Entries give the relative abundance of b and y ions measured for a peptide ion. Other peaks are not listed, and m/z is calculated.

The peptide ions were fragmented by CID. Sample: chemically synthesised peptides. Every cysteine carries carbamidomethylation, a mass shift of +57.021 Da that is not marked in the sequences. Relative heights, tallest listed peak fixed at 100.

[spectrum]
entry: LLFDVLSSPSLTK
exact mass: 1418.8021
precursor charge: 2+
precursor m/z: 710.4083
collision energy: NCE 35
• 227.175, 6 = b2
• 248.160, 6 = y2
• 360.200, 1 = y7^2+
• 361.245, 3 = y3
• 374.244, 2 = b3
• 448.277, 2 = y4
• 489.271, 9 = b4
• 545.329, 52 = y5
• 588.339, 51 = b5
• 597.324, 20 = y11^2+
• 632.361, 75 = y6
• 653.866, 2 = y12^2+
• 701.423, 79 = b6
• 719.393, 95 = y7
• 788.455, 33 = b7
• 832.477, 100 = y8
• 875.487, 19 = b8
• 931.546, 15 = y9
• 972.540, 1 = b9
• 1046.573, 17 = y10
• 1059.572, 3 = b10
• 1172.656, 6 = b11
• 1193.641, 32 = y11
• 1273.704, 6 = b12
• 1306.725, 1 = y12

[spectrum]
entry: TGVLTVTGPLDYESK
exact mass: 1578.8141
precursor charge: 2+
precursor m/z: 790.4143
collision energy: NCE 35
• 234.145, 1 = y2
• 258.145, 3 = b3
• 363.187, 1 = y3
• 371.229, 4 = b4
• 426.211, 1 = y7^2+
• 472.277, 6 = b5
• 505.245, 1 = y9^2+
• 526.251, 9 = y4
• 571.345, 11 = b6
• 605.304, 1 = y11^2+
• 641.278, 4 = y5
• 661.846, 9 = y12^2+
• 672.393, 13 = b7
• 711.380, 16 = y13^2+
• 729.414, 6 = b8
• 739.891, 1 = y14^2+
• 754.362, 1 = y6
• 826.467, 1 = b9
• 851.415, 37 = y7
• 908.436, 80 = y8
• 939.551, 1 = b10
• 1009.484, 100 = y9
• 1054.578, 7 = b11
• 1108.552, 29 = y10
• 1209.600, 28 = y11
• 1217.641, 2 = b12
• 1322.684, 7 = y12
• 1346.684, 5 = b13
• 1421.752, 1 = y13
• 1433.716, 2 = b14

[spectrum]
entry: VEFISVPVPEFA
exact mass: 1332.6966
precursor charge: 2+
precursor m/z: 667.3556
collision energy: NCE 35
• 229.118, 2 = b2
• 237.123, 3 = y2
• 366.166, 1 = y3
• 376.187, 9 = b3
• 463.219, 79 = y4
• 489.271, 12 = b4
• 562.287, 8 = y5
• 576.303, 12 = b5
• 659.340, 100 = y6
• 675.371, 16 = b6
• 758.408, 20 = y7
• 772.424, 1 = b7
• 845.440, 20 = y8
• 871.492, 33 = b8
• 958.524, 2 = y9
• 968.545, 1 = b9
• 1097.588, 6 = b10
• 1105.593, 1 = y10
• 1234.635, 1 = y11
• 1244.656, 1 = b11

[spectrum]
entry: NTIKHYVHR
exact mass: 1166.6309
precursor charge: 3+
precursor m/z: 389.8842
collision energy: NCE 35
• 156.593, 2 = y2^2+
• 175.119, 59 = y1
• 206.127, 4 = y3^2+
• 216.098, 15 = b2
• 229.142, 1 = b4^2+
• 287.658, 33 = y4^2+
• 297.672, 5 = b5^2+
• 312.178, 44 = y2
• 329.182, 7 = b3
• 356.188, 35 = y5^2+
• 411.246, 28 = y3
• 420.235, 24 = y6^2+
• 428.737, 8 = b7^2+
• 457.277, 6 = b4
• 476.777, 100 = y7^2+
• 497.267, 14 = b8^2+
• 527.301, 33 = y8^2+
• 574.310, 17 = y4
• 594.336, 4 = b5
• 711.369, 7 = y5
• 757.399, 1 = b6
• 839.464, 1 = y6
• 856.468, 1 = b7

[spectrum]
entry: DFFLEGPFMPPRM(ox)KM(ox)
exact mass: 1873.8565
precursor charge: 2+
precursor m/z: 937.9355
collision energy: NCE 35
• 263.103, 1 = b2
• 294.148, 1 = y2
• 410.171, 10 = b3
• 441.184, 2 = y3
• 461.719, 1 = y7^2+
• 523.255, 6 = b4
• 535.253, 1 = y8^2+
• 583.780, 3 = y9^2+
• 597.285, 2 = y4
• 612.290, 11 = y10^2+
• 652.298, 8 = b5
• 676.812, 6 = y11^2+
• 694.337, 6 = y5
• 709.319, 11 = b6
• 733.354, 9 = y12^2+
• 791.365, 100 = b13^2+
• 791.390, 100 = y6
• 806.372, 12 = b7
• 806.888, 15 = y13^2+
• 855.413, 15 = b14^2+
• 880.422, 26 = y14^2+
• 922.431, 14 = y7
• 953.440, 14 = b8
• 1069.499, 3 = y8
• 1084.481, 35 = b9
• 1166.552, 22 = y9
• 1181.534, 2 = b10
• 1223.573, 33 = y10
• 1278.586, 1 = b11
• 1352.616, 10 = y11
• 1434.688, 3 = b12
• 1465.700, 3 = y12
• 1581.723, 1 = b13
• 1612.768, 1 = y13
• 1709.818, 2 = b14
• 1759.837, 1 = y14

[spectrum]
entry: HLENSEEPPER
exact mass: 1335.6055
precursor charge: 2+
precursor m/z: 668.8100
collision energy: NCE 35
• 251.150, 31 = b2
• 291.138, 1 = b5^2+
• 304.162, 1 = y2
• 314.158, 1 = y5^2+
• 380.193, 4 = b3
• 401.214, 3 = y3
• 420.180, 1 = b7^2+
• 422.196, 1 = y7^2+
• 479.217, 1 = y8^2+
• 494.236, 5 = b4
• 498.267, 100 = y4
• 517.233, 1 = b9^2+
• 543.739, 1 = y9^2+
• 581.268, 4 = b5
• 600.281, 2 = y10^2+
• 627.310, 14 = y5
• 710.310, 9 = b6
• 756.352, 8 = y6
• 839.353, 61 = b7
• 843.384, 12 = y7
• 936.406, 2 = b8
• 957.427, 30 = y8
• 1033.458, 1 = b9
• 1086.470, 89 = y9
• 1162.501, 5 = b10
• 1199.554, 19 = y10

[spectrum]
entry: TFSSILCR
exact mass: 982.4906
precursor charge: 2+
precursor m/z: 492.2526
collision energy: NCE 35
• 175.119, 7 = y1
• 249.123, 33 = b2
• 281.163, 1 = y4^2+
• 324.679, 1 = y5^2+
• 335.150, 10 = y2
• 336.155, 6 = b3
• 368.195, 3 = y6^2+
• 423.187, 2 = b4
• 441.729, 4 = y7^2+
• 448.234, 33 = y3
• 536.271, 11 = b5
• 561.318, 7 = y4
• 648.350, 14 = y5
• 649.356, 6 = b6
• 735.382, 100 = y6
• 809.386, 4 = b7
• 882.450, 1 = y7

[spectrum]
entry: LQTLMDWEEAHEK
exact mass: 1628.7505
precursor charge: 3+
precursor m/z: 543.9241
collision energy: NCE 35
• 207.111, 1 = y3^2+
• 242.150, 92 = b2
• 276.155, 8 = y2
• 307.151, 4 = y5^2+
• 343.198, 13 = b3
• 371.672, 4 = y6^2+
• 413.214, 8 = y3
• 456.282, 12 = b4
• 464.712, 79 = y7^2+
• 484.251, 14 = y4
• 522.225, 13 = y8^2+
• 587.745, 44 = y9^2+
• 613.294, 29 = y5
• 644.287, 62 = y10^2+
• 677.808, 6 = b11^2+
• 694.811, 20 = y11^2+
• 702.349, 13 = b6
• 742.330, 32 = b12^2+
• 742.337, 32 = y6
• 758.840, 100 = y12^2+
• 888.428, 3 = b7
• 928.416, 10 = y7
• 1017.471, 1 = b8
• 1043.443, 9 = y8
• 1146.514, 1 = b9
• 1174.483, 8 = y9
• 1217.551, 1 = b10
• 1287.567, 1 = y10
• 1354.610, 1 = b11
• 1388.615, 1 = y11

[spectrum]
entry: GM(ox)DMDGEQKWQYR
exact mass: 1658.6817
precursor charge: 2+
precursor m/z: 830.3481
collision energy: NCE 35
• 320.091, 6 = b3
• 338.182, 12 = y2
• 451.132, 7 = b4
• 466.241, 30 = y3
• 504.692, 5 = b9^2+
• 519.262, 11 = y7^2+
• 547.773, 25 = y8^2+
• 566.159, 29 = b5
• 597.731, 7 = b10^2+
• 623.180, 5 = b6
• 652.320, 83 = y4
• 661.761, 14 = b11^2+
• 670.806, 63 = y10^2+
• 728.320, 27 = y11^2+
• 743.292, 6 = b12^2+
• 752.223, 15 = b7
• 780.415, 39 = y5
• 801.837, 8 = y12^2+
• 880.281, 2 = b8
• 908.474, 34 = y6
• 1008.376, 10 = b9
• 1037.516, 9 = y7
• 1094.538, 100 = y8
• 1194.455, 14 = b10
• 1209.565, 17 = y9
• 1322.514, 6 = b11
• 1340.605, 4 = y10
• 1455.632, 6 = y11
• 1485.577, 8 = b12

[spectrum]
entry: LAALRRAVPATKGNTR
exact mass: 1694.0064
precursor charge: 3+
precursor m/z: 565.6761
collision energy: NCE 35
• 175.119, 9 = y1
• 185.128, 6 = b2
• 224.119, 1 = y4^2+
• 256.166, 3 = b3
• 263.179, 1 = b5^2+
• 276.167, 3 = y2
• 288.167, 3 = y5^2+
• 338.690, 5 = y6^2+
• 341.230, 32 = b6^2+
• 369.250, 6 = b4
• 374.209, 5 = y7^2+
• 376.748, 22 = b7^2+
• 390.210, 4 = y3
• 422.735, 42 = y8^2+
• 426.282, 26 = b8^2+
• 447.231, 45 = y4
• 472.270, 6 = y9^2+
• 474.809, 12 = b9^2+
• 507.788, 5 = y10^2+
• 510.327, 11 = b10^2+
• 525.351, 14 = b5
• 560.851, 4 = b11^2+
• 575.326, 21 = y5
• 585.839, 11 = y11^2+
• 624.899, 14 = b12^2+
• 653.409, 9 = b13^2+
• 676.374, 35 = y6
• 681.452, 3 = b6
• 710.431, 25 = b14^2+
• 720.431, 3 = y13^2+
• 747.411, 100 = y7
• 752.489, 23 = b7
• 755.950, 4 = y14^2+
• 760.955, 34 = b15^2+
• 791.468, 4 = y15^2+
• 844.464, 76 = y8
• 851.557, 4 = b8
• 943.532, 9 = y9
• 948.610, 1 = b9
• 1014.569, 6 = y10
• 1120.695, 1 = b11
• 1170.670, 1 = y11

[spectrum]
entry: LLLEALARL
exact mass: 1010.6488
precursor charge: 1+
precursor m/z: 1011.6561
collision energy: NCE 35
• 340.259, 1 = b3
• 359.240, 1 = y3
• 469.302, 1 = b4
• 472.324, 2 = y4
• 540.339, 7 = b5
• 543.361, 23 = y5
• 653.423, 5 = b6
• 672.404, 1 = y6
• 724.460, 4 = b7
• 785.488, 3 = y7
• 880.561, 33 = b8
• 898.572, 100 = y8

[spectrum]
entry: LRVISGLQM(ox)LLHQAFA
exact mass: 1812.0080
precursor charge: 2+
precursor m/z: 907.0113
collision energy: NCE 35
• 270.192, 2 = b2
• 369.261, 1 = b3
• 434.274, 1 = b8^2+
• 436.219, 2 = y4
• 482.345, 5 = b4
• 564.334, 2 = b10^2+
• 569.377, 4 = b5
• 573.278, 12 = y5
• 594.316, 3 = y10^2+
• 622.826, 3 = y11^2+
• 626.398, 2 = b6
• 666.342, 2 = y12^2+
• 686.362, 3 = y6
• 689.405, 15 = b12^2+
• 722.884, 6 = y13^2+
• 739.482, 8 = b7
• 753.435, 48 = b13^2+
• 772.419, 3 = y14^2+
• 788.953, 74 = b14^2+
• 799.446, 13 = y7
• 850.469, 8 = y15^2+
• 862.487, 100 = b15^2+
• 867.541, 16 = b8
• 946.482, 4 = y8
• 1014.576, 3 = b9
• 1074.540, 1 = y9
• 1127.661, 10 = b10
• 1187.624, 1 = y10
• 1240.745, 25 = b11
• 1244.646, 2 = y11
• 1331.678, 2 = y12
• 1377.803, 16 = b12
• 1444.762, 2 = y13
• 1543.830, 1 = y14
• 1576.899, 1 = b14

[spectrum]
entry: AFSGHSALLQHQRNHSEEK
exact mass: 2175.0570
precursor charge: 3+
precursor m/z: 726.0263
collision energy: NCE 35
• 219.113, 1 = b2
• 246.619, 1 = y4^2+
• 276.155, 7 = y2
• 306.145, 4 = b3
• 315.148, 2 = y5^2+
• 329.651, 1 = b7^2+
• 363.166, 1 = b4
• 372.170, 4 = y6^2+
• 386.193, 1 = b8^2+
• 405.198, 2 = y3
• 450.220, 1 = y7^2+
• 492.230, 4 = y4
• 500.225, 12 = b5
• 514.249, 5 = y8^2+
• 575.294, 4 = b11^2+
• 582.779, 3 = y9^2+
• 587.257, 7 = b6
• 629.289, 7 = y5
• 646.808, 8 = y10^2+
• 658.294, 11 = b7
• 717.373, 81 = b13^2+
• 743.332, 4 = y6
• 759.892, 8 = y12^2+
• 771.378, 5 = b8
• 795.411, 25 = y13^2+
• 838.927, 61 = y14^2+
• 886.440, 5 = b16^2+
• 899.433, 5 = y7
• 907.456, 14 = y15^2+
• 935.967, 32 = y16^2+
• 950.962, 38 = b17^2+
• 979.483, 100 = y17^2+
• 1012.521, 3 = b10
• 1015.483, 28 = b18^2+
• 1027.492, 1 = y8
• 1053.017, 2 = y18^2+
• 1149.580, 1 = b11
• 1164.550, 2 = y9
• 1277.639, 2 = b12